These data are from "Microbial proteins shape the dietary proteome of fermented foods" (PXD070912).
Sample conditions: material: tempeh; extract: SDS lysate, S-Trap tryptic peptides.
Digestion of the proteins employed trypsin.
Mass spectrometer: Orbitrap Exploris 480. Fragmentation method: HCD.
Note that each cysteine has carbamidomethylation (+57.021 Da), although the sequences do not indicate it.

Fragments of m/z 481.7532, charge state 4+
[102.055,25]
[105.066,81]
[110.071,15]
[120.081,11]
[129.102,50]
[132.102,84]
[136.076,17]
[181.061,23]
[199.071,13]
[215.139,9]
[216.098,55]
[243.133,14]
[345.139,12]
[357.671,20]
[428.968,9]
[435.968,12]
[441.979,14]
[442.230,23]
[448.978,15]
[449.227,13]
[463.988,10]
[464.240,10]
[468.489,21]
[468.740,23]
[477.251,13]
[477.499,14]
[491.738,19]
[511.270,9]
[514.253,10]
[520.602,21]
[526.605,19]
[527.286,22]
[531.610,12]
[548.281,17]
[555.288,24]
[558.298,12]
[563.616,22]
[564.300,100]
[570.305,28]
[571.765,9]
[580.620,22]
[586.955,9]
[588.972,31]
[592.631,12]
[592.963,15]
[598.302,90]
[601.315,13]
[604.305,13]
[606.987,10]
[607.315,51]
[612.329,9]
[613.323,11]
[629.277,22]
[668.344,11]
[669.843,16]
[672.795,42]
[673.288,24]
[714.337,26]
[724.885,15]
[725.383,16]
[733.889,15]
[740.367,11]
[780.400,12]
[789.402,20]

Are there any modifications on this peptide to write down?
No, there is none to report.

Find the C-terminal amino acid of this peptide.
L/I, leucine or isoleucine.

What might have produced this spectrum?
* SQELKDKLGGQHRDAEL	high

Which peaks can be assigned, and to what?
102.055 [imm E], 110.071 [imm H], 132.102 [y1], 199.071 [b2-NH3], 216.098 [b2], 243.133 [y2-H2O], 345.139 [b3], 477.251 [precursor-H2O++++], 477.499 [precursor-NH3++++], 491.738 [y9++], 527.286 [y14+++], 531.610 [b14+++], 548.281 [y10++], 555.288 [b15+++], 570.305 [y15+++], 598.302 [b16+++], 612.329 [y11++], 669.843 [y12++], 724.885 [y13-H2O++], 725.383 [y13-NH3++], 733.889 [y13++], 740.367 [y6]